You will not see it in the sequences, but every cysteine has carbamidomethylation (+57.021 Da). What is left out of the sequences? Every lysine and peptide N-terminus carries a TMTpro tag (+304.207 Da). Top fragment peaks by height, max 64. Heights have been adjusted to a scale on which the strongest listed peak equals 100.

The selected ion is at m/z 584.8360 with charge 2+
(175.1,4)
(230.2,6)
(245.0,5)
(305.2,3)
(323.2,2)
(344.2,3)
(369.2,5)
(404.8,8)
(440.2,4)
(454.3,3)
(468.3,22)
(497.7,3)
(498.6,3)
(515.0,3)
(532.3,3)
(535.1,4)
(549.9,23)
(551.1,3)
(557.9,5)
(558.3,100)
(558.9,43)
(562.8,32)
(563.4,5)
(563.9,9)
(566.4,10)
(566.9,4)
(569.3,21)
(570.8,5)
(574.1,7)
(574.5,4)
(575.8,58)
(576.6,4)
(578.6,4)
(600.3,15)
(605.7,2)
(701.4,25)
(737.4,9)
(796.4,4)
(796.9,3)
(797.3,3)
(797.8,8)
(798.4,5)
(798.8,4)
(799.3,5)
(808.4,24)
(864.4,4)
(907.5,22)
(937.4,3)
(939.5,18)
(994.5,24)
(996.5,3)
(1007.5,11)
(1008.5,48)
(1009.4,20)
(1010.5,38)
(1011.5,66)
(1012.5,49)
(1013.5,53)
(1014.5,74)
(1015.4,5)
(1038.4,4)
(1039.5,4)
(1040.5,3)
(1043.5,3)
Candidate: YTPAAVSR
Probability correct: 0.99
Precursor neutral mass: 1167.657 Da
Peak annotations:
* 175.1 = y1
* 245.0 = y2-NH3
* 344.2 = y3-NH3
* 440.2 = a1
* 468.3 = b1
* 569.3 = b2
* 575.8 = parent-H2O²⁺
* 600.3 = y6
* 701.4 = y7
* 737.4 = b4
* 808.4 = b5
* 907.5 = b6
* 994.5 = b7

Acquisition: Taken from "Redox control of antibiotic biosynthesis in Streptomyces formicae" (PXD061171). Source organism: Streptomyces formicae. Experimental condition: material: whole-cell biomass; medium: SFM agar; time: 5 days growth. The sample was digested using trypsin. MS instrument: Orbitrap Eclipse | fragmentation: CID. Fragment tolerance: 0.5 m/z.